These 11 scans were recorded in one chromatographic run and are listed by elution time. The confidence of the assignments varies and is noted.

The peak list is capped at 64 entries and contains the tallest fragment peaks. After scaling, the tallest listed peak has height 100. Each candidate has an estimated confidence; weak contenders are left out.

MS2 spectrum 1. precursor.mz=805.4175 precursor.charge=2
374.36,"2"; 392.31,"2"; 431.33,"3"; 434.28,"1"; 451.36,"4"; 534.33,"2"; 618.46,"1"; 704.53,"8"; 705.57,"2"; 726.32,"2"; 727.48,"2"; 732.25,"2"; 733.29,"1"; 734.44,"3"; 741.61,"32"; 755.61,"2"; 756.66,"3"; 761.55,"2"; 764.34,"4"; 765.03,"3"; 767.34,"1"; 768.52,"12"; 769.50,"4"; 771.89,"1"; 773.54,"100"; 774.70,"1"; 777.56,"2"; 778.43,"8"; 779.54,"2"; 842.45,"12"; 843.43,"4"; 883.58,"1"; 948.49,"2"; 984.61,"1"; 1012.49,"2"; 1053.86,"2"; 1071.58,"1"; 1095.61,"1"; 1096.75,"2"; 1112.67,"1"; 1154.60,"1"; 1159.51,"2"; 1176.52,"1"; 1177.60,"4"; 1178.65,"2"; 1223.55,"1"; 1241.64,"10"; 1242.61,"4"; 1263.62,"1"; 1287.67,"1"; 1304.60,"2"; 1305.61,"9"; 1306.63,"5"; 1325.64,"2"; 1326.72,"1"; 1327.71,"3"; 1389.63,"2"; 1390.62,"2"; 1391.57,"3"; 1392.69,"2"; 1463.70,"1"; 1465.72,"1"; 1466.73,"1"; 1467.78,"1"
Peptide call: [+304.2054]-SM[+15.9949]STDGLM[+15.9949]K[+304.2054], fairly high
Modifications: an iTRAQ 8-plex tag on the N-terminus, oxidation on M2, oxidation on M8 and an iTRAQ 8-plex tag on K9; Explained intensity: 13%
Ions assigned:
* 451.36 = y1
* 768.52 = y4
* 769.50 = y4 M+1
* 842.45 = b5
* 843.43 = b5 M+1
* 1012.49 = b7
* 1159.51 = b8

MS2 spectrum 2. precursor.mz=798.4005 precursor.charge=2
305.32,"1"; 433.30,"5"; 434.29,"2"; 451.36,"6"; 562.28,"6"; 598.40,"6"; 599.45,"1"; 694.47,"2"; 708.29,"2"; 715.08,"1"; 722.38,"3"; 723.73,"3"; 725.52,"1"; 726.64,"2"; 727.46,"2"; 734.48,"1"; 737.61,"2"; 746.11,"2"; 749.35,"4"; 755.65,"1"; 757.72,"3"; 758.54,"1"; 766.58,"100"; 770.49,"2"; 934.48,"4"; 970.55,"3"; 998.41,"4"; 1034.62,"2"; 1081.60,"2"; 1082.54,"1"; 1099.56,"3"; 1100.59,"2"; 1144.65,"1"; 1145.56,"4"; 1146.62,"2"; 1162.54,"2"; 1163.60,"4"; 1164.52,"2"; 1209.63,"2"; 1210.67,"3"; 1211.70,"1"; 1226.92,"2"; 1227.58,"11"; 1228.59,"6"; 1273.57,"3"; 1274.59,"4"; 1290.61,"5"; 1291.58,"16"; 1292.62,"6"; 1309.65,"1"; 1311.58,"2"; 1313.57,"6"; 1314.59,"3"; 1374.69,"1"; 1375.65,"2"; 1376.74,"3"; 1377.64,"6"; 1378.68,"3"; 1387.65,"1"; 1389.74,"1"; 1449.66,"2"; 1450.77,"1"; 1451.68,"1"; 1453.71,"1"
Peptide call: [+304.2054]-QEC[+57.0215]M[+15.9949]EFK[+304.2054], fairly high
Modifications: an iTRAQ 8-plex tag on the N-terminus, carbamidomethylation on C3, oxidation on M4 and an iTRAQ 8-plex tag on K7; Explained intensity: 14%; Protein: Guanine nucleotide-binding protein G(t) subunit alpha-3 (Gnat3, P29348)
Ions assigned:
* 451.36 = y1
* 562.28 = b2
* 598.40 = y2
* 599.45 = y2 M+1
* 694.47 = a3
* 722.38 = b3
* 970.55 = a5
* 998.41 = b5
* 1034.62 = y5
* 1163.60 = y6
* 1164.52 = y6 M+1

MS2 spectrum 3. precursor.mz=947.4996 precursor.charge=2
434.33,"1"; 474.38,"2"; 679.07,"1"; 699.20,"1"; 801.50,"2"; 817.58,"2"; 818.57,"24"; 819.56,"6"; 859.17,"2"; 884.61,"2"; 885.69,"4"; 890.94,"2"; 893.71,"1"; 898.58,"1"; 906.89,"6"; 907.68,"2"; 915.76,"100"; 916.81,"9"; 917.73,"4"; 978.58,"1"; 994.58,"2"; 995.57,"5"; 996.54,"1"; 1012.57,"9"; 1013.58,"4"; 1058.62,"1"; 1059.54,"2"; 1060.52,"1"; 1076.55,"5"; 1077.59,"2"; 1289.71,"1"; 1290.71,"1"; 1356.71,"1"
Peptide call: [+304.2054]-ERLDQPM[+15.9949]TEIVSR, fairly high
Modifications: an iTRAQ 8-plex tag on the N-terminus and oxidation on M7; Explained intensity: 21%
Ions assigned:
* 474.38 = y4
* 818.57 = b4
* 819.56 = b4 M+1
* 1059.54 = y9-17
* 1060.52 = y9-17 M+1
* 1076.55 = y9
* 1077.59 = y9 M+1

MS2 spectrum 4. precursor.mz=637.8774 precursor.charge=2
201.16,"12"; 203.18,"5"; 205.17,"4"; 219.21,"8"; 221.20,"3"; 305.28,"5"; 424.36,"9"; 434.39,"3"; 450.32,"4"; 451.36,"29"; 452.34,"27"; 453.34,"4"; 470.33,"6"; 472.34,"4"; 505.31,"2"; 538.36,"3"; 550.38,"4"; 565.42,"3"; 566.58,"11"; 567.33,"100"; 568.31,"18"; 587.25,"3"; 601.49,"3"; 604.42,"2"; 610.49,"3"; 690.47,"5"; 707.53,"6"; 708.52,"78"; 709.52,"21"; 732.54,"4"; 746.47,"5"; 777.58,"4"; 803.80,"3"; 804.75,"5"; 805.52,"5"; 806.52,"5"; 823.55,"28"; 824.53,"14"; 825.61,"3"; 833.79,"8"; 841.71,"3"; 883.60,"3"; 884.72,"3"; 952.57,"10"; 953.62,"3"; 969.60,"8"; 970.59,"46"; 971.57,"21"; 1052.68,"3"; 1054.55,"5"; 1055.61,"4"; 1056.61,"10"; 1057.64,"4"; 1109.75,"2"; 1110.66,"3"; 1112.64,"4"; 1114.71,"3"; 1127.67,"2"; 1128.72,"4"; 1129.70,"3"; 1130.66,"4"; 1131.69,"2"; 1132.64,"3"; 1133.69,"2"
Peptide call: [+42.0106]-GFGFILFK[+304.2054], low
Ions assigned:
* 219.21 = a2
* 451.36 = y1

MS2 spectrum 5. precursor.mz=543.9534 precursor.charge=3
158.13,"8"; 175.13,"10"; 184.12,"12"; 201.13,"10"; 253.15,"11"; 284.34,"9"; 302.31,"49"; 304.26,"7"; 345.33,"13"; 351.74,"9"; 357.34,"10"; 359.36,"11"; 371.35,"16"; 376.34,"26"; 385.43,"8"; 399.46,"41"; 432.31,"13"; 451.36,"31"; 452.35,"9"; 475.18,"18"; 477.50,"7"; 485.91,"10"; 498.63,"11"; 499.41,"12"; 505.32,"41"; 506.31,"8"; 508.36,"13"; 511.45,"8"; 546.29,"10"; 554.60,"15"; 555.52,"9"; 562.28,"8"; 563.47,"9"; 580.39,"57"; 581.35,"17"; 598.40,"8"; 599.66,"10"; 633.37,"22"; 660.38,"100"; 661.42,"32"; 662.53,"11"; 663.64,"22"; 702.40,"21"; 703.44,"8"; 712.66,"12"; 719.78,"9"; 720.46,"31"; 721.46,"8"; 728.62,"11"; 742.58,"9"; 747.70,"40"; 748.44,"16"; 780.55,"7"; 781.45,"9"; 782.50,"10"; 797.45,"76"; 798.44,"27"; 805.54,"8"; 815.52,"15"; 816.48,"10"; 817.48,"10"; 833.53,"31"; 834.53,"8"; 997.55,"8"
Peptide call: [+304.2054]-AEQSLHDLQER, high
Modifications: an iTRAQ 8-plex tag on the N-terminus; Explained intensity: 52%
Ions assigned:
* 158.13 = y1-17
* 175.13 = y1
* 304.26 = y2
* 376.34 = b1
* 399.46 = y6(2+)
* 432.31 = y3
* 485.91 = b6(2+)
* 499.41 = y8(2+)
* 505.32 = b2
* 506.31 = b2 M+1
* 563.47 = y9(2+)
* 633.37 = b3
* 660.38 = y5
* 661.42 = y5 M+1
* 702.40 = b4-18
* 720.46 = b4
* 721.46 = b4 M+1
* 728.62 = b10(2+)
* 780.55 = y6-17
* 797.45 = y6
* 798.44 = y6 M+1
* 805.54 = a5
* 815.52 = b5-18
* 833.53 = b5
* 834.53 = b5 M+1
* 997.55 = y8

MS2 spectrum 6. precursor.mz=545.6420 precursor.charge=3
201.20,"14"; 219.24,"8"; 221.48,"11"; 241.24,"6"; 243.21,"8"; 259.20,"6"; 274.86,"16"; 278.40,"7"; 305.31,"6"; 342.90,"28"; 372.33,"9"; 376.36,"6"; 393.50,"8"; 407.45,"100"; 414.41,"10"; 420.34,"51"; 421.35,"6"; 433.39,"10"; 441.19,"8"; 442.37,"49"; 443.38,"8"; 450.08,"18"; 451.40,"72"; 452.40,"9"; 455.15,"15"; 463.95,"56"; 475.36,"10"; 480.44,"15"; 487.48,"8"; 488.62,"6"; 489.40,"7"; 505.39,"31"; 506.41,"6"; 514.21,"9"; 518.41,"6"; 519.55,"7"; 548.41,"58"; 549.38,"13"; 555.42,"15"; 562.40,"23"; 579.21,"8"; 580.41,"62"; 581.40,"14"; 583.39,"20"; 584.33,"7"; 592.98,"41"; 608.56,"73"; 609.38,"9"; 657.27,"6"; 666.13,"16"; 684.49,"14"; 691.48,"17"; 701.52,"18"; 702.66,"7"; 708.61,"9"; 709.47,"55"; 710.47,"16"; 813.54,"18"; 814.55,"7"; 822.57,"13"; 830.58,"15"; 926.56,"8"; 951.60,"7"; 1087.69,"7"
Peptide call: [+304.2054]-HLEELEEK[+304.2054], high
Modifications: an iTRAQ 8-plex tag on the N-terminus and an iTRAQ 8-plex tag on K8; Explained intensity: 54%; Protein: G3BP stress granule assembly factor 2 (G3bp2, A0ABK0L449)
Ions assigned:
* 278.40 = b2(2+)
* 342.90 = b3(2+)
* 407.45 = b4(2+)
* 414.41 = a1
* 433.39 = y1-18
* 442.37 = b1
* 443.38 = b1 M+1
* 451.40 = y1
* 452.40 = y1 M+1
* 463.95 = b5(2+)
* 519.55 = b6-18(2+)
* 555.42 = b2
* 562.40 = y2-18
* 580.41 = y2
* 581.40 = y2 M+1
* 592.98 = b7(2+)
* 684.49 = b3
* 691.48 = y3-18
* 709.47 = y3
* 710.47 = y3 M+1
* 813.54 = b4
* 814.55 = b4 M+1
* 822.57 = y4
* 926.56 = b5
* 951.60 = y5

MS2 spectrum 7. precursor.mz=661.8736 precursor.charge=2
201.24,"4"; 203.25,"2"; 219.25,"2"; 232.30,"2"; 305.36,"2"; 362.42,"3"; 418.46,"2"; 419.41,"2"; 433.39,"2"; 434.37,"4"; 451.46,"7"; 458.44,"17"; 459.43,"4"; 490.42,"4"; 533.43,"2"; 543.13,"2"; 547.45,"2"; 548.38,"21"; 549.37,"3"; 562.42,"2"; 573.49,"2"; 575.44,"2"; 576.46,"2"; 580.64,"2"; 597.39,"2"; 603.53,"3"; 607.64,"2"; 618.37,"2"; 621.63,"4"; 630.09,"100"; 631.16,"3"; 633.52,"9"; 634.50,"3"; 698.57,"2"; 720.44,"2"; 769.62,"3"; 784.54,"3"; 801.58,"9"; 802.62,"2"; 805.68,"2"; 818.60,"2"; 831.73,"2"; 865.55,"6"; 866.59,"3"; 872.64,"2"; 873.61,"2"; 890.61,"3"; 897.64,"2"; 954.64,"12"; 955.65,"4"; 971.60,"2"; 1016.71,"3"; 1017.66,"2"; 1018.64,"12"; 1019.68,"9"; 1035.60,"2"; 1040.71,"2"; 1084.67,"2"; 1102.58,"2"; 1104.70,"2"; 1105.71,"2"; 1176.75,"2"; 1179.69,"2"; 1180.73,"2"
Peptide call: [+304.2054]-GQIM[+15.9949]DAVIR, fairly high
Modifications: an iTRAQ 8-plex tag on the N-terminus and oxidation on M4; Explained intensity: 20%; Protein: Catechol O-methyltransferase (Comt, P22734)
Ions assigned:
* 362.42 = b1
* 458.44 = y4
* 459.43 = y4 M+1
* 490.42 = b2
* 573.49 = y5
* 575.44 = a3
* 603.53 = b3
* 865.55 = b5
* 866.59 = b5 M+1
* 1018.64 = b7-17
* 1019.68 = b7-17 M+1

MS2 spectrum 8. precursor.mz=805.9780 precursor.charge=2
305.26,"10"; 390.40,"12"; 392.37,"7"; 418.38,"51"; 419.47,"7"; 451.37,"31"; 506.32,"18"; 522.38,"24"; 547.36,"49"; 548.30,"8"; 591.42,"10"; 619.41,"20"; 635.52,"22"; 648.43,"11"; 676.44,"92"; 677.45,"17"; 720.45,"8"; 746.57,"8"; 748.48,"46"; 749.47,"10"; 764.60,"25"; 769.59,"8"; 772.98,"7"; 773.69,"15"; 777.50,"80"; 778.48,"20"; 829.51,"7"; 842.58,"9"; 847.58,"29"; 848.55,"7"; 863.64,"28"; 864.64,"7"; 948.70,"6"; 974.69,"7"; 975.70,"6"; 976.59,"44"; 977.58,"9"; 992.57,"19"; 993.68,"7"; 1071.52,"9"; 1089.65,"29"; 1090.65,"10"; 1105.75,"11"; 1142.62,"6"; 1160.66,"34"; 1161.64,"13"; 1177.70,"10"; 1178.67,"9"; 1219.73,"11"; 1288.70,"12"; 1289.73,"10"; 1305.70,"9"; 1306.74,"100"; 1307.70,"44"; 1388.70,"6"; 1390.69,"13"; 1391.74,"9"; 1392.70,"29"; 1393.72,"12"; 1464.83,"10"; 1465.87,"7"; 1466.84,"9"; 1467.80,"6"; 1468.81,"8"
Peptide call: [+304.2054]-SNLEVEIAK[+304.2054], high
Modifications: an iTRAQ 8-plex tag on the N-terminus and an iTRAQ 8-plex tag on K9; Explained intensity: 42%; Protein: CD2-associated protein (Cd2ap, F1LRS8)
Ions assigned:
* 392.37 = b1
* 451.37 = y1
* 506.32 = b2
* 522.38 = y2
* 591.42 = a3
* 619.41 = b3
* 635.52 = y3
* 720.45 = a4
* 746.57 = y4-18
* 748.48 = b4
* 749.47 = b4 M+1
* 764.60 = y4
* 829.51 = b5-18
* 847.58 = b5
* 848.55 = b5 M+1
* 863.64 = y5
* 864.64 = y5 M+1
* 948.70 = a6
* 974.69 = y6-18
* 976.59 = b6
* 977.58 = b6 M+1
* 992.57 = y6
* 993.68 = y6 M+1
* 1089.65 = b7
* 1090.65 = b7 M+1
* 1105.75 = y7
* 1142.62 = b8-18
* 1160.66 = b8
* 1161.64 = b8 M+1
* 1219.73 = y8

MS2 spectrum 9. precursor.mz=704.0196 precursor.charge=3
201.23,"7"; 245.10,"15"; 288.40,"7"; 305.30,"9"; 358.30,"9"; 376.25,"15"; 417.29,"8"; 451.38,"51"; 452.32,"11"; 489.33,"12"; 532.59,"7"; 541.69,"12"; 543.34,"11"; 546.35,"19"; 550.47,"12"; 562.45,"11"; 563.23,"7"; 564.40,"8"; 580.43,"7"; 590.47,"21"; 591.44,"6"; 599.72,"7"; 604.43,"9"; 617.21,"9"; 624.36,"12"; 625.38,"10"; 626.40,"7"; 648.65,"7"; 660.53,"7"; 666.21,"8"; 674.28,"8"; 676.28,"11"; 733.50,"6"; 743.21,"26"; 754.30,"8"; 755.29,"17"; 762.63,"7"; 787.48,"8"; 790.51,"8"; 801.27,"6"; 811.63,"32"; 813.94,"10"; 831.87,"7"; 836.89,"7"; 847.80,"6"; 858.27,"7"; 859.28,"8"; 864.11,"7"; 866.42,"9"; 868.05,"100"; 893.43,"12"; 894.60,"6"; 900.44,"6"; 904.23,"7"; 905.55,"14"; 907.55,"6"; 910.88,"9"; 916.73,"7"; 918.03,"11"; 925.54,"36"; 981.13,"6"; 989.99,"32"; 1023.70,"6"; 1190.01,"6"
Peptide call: [+304.2054]-SM[+15.9949]TASGNLGHTPFLDEL, fairly high
Modifications: an iTRAQ 8-plex tag on the N-terminus and oxidation on M2; Explained intensity: 33%; Protein: Cytochrome b-c1 complex subunit 2, mitochondrial (Uqcrc2, P32551)
Ions assigned:
* 376.25 = y3
* 489.33 = y4
* 541.69 = b8(2+)
* 562.45 = y10-18(2+)
* 733.50 = y6
* 811.63 = b13(2+)
* 868.05 = b14(2+)
* 925.54 = b15(2+)
* 981.13 = b16-18(2+)
* 989.99 = b16(2+)

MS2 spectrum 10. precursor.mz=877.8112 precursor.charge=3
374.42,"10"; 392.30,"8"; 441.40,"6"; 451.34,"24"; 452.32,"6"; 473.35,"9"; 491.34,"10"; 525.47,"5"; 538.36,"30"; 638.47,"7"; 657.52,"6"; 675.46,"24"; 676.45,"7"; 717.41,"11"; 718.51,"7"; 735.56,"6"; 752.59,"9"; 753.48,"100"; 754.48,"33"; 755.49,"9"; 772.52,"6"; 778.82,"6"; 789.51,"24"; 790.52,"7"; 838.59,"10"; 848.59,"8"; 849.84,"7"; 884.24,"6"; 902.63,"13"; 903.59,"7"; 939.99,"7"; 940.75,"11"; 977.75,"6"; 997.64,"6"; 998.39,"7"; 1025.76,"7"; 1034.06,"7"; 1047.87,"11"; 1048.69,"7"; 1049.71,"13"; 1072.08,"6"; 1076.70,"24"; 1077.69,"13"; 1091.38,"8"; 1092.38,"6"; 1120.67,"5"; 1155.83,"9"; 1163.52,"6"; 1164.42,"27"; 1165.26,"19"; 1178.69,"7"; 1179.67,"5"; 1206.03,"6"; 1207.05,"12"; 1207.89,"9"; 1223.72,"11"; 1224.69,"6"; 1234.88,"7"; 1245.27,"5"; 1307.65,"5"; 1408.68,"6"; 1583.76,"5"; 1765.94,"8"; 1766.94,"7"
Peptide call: [+304.2054]-SVFDIPIFTEEFLNHSK[+304.2054], high
Modifications: an iTRAQ 8-plex tag on the N-terminus and an iTRAQ 8-plex tag on K17; Explained intensity: 67%; Protein: High mobility group protein 20A (Hmg20a, A0A8I6ATE6)
Ions assigned:
* 392.30 = b1
* 451.34 = y1
* 452.32 = y1 M+1
* 473.35 = b2-18
* 491.34 = b2
* 525.47 = y6(2+)
* 538.36 = y2
* 638.47 = b3
* 657.52 = y3-18
* 675.46 = y3
* 676.45 = y3 M+1
* 753.48 = b4
* 754.48 = b4 M+1
* 772.52 = y4-17
* 789.51 = y4
* 790.52 = y4 M+1
* 838.59 = a5
* 848.59 = b5-18
* 902.63 = y5
* 903.59 = y5 M+1
* 939.99 = y13(2+)
* 997.64 = y14(2+)
* 1047.87 = b15(2+)
* 1049.71 = y6
* 1076.70 = b7
* 1077.69 = b7 M+1
* 1091.38 = b16(2+)
* 1120.67 = y16(2+)
* 1178.69 = y7
* 1179.67 = y7 M+1
* 1223.72 = b8
* 1224.69 = b8 M+1
* 1307.65 = y8
* 1408.68 = y9
* 1765.94 = y12
* 1766.94 = y12 M+1

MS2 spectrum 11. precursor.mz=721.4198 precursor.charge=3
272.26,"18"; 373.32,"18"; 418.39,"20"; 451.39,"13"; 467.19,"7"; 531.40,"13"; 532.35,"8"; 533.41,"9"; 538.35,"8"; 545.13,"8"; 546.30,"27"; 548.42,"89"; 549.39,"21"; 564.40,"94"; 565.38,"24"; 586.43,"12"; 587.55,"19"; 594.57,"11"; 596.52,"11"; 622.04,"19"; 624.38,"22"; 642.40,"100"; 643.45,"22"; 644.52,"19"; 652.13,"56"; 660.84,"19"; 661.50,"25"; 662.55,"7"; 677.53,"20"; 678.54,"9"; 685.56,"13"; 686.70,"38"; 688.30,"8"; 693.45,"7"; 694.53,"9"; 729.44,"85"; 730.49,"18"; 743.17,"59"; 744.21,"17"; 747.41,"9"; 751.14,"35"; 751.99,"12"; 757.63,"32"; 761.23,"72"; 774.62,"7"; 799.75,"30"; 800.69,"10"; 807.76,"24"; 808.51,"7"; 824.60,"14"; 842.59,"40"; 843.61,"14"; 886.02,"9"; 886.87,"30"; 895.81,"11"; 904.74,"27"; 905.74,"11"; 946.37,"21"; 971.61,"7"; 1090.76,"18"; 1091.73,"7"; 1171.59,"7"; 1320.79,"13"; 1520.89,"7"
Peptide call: [+304.2054]-ILLLFGETELSPTATPR, high
Modifications: an iTRAQ 8-plex tag on the N-terminus; Explained intensity: 52%; Protein: NFATC2-interacting protein (Nfatc2ip, Q6AYG7)
Ions assigned:
* 272.26 = y2
* 373.32 = y3
* 418.39 = b1
* 531.40 = b2
* 587.55 = b8-18(2+)
* 596.52 = b8(2+)
* 624.38 = y6-18
* 642.40 = y6
* 643.45 = y6 M+1
* 652.13 = b9-18(2+)
* 660.84 = b9(2+)
* 694.53 = y13-18(2+)
* 729.44 = y7
* 730.49 = y7 M+1
* 751.14 = y14-18(2+)
* 757.63 = b4
* 761.23 = b11(2+)
* 807.76 = y15-18(2+)
* 842.59 = y8
* 843.61 = y8 M+1
* 895.81 = b14(2+)
* 904.74 = b5
* 905.74 = b5 M+1
* 946.37 = b15(2+)
* 971.61 = y9
* 1090.76 = b7
* 1091.73 = b7 M+1
* 1320.79 = b9
* 1520.89 = b11

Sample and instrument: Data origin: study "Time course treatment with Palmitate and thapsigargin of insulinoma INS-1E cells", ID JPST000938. In terms of species, the sample is from Rattus rattus. The sample: material: INS-1E insulinoma cells; strain: INS-1E. The sample was digested using trypsin. Data were collected with CID fragmentation on LTQ Orbitrap Velos. Fragment masses are of low resolution, good to about 0.5 m/z.